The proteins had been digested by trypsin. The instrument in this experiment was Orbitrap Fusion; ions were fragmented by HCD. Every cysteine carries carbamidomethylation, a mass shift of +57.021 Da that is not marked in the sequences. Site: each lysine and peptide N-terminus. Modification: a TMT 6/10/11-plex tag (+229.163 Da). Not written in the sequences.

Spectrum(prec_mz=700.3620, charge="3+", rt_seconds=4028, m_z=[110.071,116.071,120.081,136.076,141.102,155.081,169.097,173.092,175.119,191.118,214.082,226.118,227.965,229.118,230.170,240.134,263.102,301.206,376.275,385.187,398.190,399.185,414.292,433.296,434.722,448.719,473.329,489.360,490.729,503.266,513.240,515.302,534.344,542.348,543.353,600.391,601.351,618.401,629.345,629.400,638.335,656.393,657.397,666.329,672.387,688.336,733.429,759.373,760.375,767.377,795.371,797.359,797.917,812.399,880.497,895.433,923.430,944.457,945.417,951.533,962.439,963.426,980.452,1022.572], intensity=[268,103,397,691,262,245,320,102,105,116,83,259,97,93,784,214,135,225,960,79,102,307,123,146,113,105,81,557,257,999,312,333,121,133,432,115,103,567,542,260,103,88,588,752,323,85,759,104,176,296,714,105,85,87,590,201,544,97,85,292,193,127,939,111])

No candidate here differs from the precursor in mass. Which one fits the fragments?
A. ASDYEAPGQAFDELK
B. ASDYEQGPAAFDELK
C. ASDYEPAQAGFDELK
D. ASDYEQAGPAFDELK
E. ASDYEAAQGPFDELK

Candidate B: ASDYEQGPAAFDELK.

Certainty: 0.99
Peak assignments: immonium F at 120.081 | immonium Y at 136.076 | internal PA-CO at 141.102 | internal GP at 155.081 | internal PA at 169.097 | internal GPA at 226.118 | tag ion at 230.170 | internal PAA at 240.134 | internal FD at 263.102 | b1 at 301.206 | y1 at 376.275 | y2 at 489.360 | b3 at 503.266 | y3-H2O at 600.391 | y3 at 618.401 | a4 at 638.335 | b4 at 666.329 | y4 at 733.429 | a5 at 767.377 | b5 at 795.371 | y5 at 880.497 | a6 at 895.433 | b6 at 923.430 | y6 at 951.533 | b7-H2O at 962.439 | b7-NH3 at 963.426 | b7 at 980.452 | y7 at 1022.572